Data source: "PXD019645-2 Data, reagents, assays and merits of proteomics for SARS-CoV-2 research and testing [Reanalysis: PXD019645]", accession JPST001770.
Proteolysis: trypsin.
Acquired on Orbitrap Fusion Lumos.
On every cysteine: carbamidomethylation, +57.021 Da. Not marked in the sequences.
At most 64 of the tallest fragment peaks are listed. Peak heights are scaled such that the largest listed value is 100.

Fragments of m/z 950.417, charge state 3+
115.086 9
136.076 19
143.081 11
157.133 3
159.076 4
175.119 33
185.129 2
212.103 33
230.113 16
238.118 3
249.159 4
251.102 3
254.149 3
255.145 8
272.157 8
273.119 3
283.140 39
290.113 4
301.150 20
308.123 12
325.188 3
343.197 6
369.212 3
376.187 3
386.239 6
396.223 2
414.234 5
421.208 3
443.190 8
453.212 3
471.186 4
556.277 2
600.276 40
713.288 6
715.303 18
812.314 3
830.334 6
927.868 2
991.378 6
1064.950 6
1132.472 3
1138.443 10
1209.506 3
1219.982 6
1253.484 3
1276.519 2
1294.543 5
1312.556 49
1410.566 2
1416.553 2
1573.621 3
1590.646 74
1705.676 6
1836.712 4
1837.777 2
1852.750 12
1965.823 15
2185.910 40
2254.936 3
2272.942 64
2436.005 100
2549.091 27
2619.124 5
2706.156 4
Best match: AASAIYSGYIFDYDYYRDDFYDR
P(correct): 99%
Monoisotopic mass: 2848.2293 Da | Observed mass: 2848.229 Da
Peaks accounted for: y18 at 2436.005 | y11 at 1590.646 | y17 at 2272.942 | y9 at 1312.556 | y16 at 2185.910 | y4 at 600.276 | b4-H2O at 283.140 | b3-H2O at 212.103 | y1 at 175.119 | y19 at 2549.091 | b4 at 301.150 | Y immonium at 136.076 | y5 at 715.303 | b3 at 230.113 | y14 at 1965.823 | internal YSG at 308.123 | y13 at 1852.750 | b2 at 143.081 | a2 at 115.086 | a5 at 386.239 | y15^2 at 1064.950 | y12 at 1705.676 | internal ASAI at 343.197 | y6 at 830.334 | y9-H2O at 1294.543 | b5 at 414.234 | internal YSGY at 471.186 | internal YSG-H2O at 290.113 | internal AS at 159.076 | y17-H2O at 2254.936 | y11-NH3 at 1573.621 | internal YS at 251.102 | y8-NH3 at 1132.472 | internal AI-CO at 157.133 | internal IYSG at 421.208 | y18-H2O^2 at 1209.506 | y3 at 453.212 | y2-NH3 at 273.119 | y6-H2O at 812.314 | internal IFD at 376.187 | internal AI at 185.129 | b5-H2O at 396.223 | y10-NH3 at 1410.566